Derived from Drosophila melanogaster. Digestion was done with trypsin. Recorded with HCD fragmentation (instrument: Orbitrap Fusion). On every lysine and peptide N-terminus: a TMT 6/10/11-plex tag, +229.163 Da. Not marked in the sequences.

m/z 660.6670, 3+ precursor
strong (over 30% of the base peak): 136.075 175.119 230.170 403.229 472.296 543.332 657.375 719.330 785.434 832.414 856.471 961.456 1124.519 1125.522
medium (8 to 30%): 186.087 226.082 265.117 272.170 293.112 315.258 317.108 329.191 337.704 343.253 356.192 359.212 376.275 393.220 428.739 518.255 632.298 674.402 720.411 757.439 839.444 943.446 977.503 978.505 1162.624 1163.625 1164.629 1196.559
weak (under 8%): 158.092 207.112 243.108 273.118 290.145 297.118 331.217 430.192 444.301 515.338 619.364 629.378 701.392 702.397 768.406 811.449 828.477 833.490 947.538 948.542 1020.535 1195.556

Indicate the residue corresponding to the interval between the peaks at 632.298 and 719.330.
It works out to 87.032, which fits serine (S) (residue mass 87.032).

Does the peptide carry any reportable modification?
No, none.

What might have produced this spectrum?
ELANQAYELSNDIDR (confidence 99%)

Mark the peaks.
b_3 = 543.332, b_2 = 472.296, b_4 = 657.375, imm(Y) = 136.075, y_6 = 719.330, y_1 = 175.119, b_5 = 785.434, y_7 = 832.414, b_6 = 856.471, tag ion = 230.170, y_9+i = 1125.522, y_8 = 961.456, y_9 = 1124.519, y_3 = 403.229, b_1 = 359.212, y_5 = 632.298, int(YE) = 293.112, int(SND) = 317.108, a_5 = 757.439, y_8-H2O = 943.446, int(YE-CO) = 265.117, b_6-NH3 = 839.444, y_4 = 518.255, int(AN) = 186.087, y_10+i = 1196.559, a_2 = 444.301, a_4 = 629.378, a_6 = 828.477, y_2-NH3 = 273.118, y_2 = 290.145, y_10 = 1195.556, y_1-NH3 = 158.092, int(NQ) = 243.108, int(LSND) = 430.192, b_5-NH3 = 768.406, a_1 = 331.217, a_3 = 515.338

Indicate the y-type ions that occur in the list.
y1, y2, y3, y4, y5, y6, y7, y8, y9 and y10.

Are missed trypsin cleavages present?
The peptide contains none.

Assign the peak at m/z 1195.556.
Assignment for m/z 1195.556: y_10, i.e. the last 10 residues (AYELSNDIDR), charge 1+.

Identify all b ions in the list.
b1, b2, b3, b4, b5 and b6.